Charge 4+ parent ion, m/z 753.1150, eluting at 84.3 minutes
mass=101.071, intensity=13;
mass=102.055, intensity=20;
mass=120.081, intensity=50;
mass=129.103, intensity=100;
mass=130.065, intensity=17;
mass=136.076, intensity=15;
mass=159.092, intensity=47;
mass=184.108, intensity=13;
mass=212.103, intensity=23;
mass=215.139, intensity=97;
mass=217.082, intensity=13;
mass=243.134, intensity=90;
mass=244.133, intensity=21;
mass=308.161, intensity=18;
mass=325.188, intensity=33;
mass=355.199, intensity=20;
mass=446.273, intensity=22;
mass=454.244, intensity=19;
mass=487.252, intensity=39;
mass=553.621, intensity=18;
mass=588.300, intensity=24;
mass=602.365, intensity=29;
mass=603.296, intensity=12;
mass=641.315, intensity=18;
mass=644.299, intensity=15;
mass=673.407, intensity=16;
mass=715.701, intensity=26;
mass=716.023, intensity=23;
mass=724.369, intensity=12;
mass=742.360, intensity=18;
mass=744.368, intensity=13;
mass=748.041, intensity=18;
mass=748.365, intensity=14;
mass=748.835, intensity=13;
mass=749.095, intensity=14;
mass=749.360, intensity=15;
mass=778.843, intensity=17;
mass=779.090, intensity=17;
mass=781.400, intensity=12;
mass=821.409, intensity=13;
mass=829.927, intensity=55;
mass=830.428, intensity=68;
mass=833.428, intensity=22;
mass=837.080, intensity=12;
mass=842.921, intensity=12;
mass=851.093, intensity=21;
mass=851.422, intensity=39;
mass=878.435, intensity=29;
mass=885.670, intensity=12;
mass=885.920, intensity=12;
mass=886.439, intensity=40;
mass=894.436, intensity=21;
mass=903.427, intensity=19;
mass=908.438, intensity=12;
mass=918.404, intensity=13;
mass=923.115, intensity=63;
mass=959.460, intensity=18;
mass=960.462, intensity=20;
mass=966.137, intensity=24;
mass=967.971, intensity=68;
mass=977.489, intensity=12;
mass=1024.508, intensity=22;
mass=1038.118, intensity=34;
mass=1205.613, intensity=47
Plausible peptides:
1) IESEGGLIETWNPNNKPFQC[Carbamidomethyl]AGVALSR, carrying a sodium ion in place of a proton (+21.982 Da) at an undetermined site | 0.40
Observed mass: 3008.431 Da
Assignments:
mass=101.071, intensity=13, id=imm Q;
mass=102.055, intensity=20, id=imm E;
mass=120.081, intensity=50, id=imm F;
mass=129.103, intensity=100, id=?;
mass=130.065, intensity=17, id=?;
mass=136.076, intensity=15, id=?;
mass=159.092, intensity=47, id=imm W;
mass=184.108, intensity=13, id=?;
mass=212.103, intensity=23, id=?;
mass=215.139, intensity=97, id=a2;
mass=217.082, intensity=13, id=?;
mass=243.134, intensity=90, id=b2;
mass=244.133, intensity=21, id=?;
mass=308.161, intensity=18, id=?;
mass=325.188, intensity=33, id=?;
mass=355.199, intensity=20, id=?;
mass=446.273, intensity=22, id=y4;
mass=454.244, intensity=19, id=internal PNNK;
mass=487.252, intensity=39, id=?;
mass=553.621, intensity=18, id=y15^3;
mass=588.300, intensity=24, id=?;
mass=602.365, intensity=29, id=y6;
mass=603.296, intensity=12, id=?;
mass=641.315, intensity=18, id=?;
mass=644.299, intensity=15, id=?;
mass=673.407, intensity=16, id=y7;
mass=715.701, intensity=26, id=?;
mass=716.023, intensity=23, id=?;
mass=724.369, intensity=12, id=y13^2;
mass=742.360, intensity=18, id=?;
mass=744.368, intensity=13, id=?;
mass=748.041, intensity=18, id=?;
mass=748.365, intensity=14, id=?;
mass=748.835, intensity=13, id=?;
mass=749.095, intensity=14, id=?;
mass=749.360, intensity=15, id=?;
mass=778.843, intensity=17, id=?;
mass=779.090, intensity=17, id=?;
mass=781.400, intensity=12, id=y14^2;
mass=821.409, intensity=13, id=y15-NH3^2;
mass=829.927, intensity=55, id=y15^2;
mass=830.428, intensity=68, id=y15^2 isotope;
mass=833.428, intensity=22, id=y8;
mass=837.080, intensity=12, id=?;
mass=842.921, intensity=12, id=?;
mass=851.093, intensity=21, id=y23^3;
mass=851.422, intensity=39, id=y23^3 isotope;
mass=878.435, intensity=29, id=y16-NH3^2;
mass=885.670, intensity=12, id=?;
mass=885.920, intensity=12, id=?;
mass=886.439, intensity=40, id=?;
mass=894.436, intensity=21, id=?;
mass=903.427, intensity=19, id=?;
mass=908.438, intensity=12, id=?;
mass=918.404, intensity=13, id=?;
mass=923.115, intensity=63, id=y25^3;
mass=959.460, intensity=18, id=?;
mass=960.462, intensity=20, id=?;
mass=966.137, intensity=24, id=y26^3;
mass=967.971, intensity=68, id=?;
mass=977.489, intensity=12, id=?;
mass=1024.508, intensity=22, id=?;
mass=1038.118, intensity=34, id=?;
mass=1205.613, intensity=47, id=y11

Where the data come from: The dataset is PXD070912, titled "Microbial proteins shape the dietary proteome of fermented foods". The sample: material: tempeh; extract: SDS lysate, S-Trap tryptic peptides. The digesting enzyme was trypsin. Spectra were recorded on Orbitrap Exploris 480 using HCD fragmentation.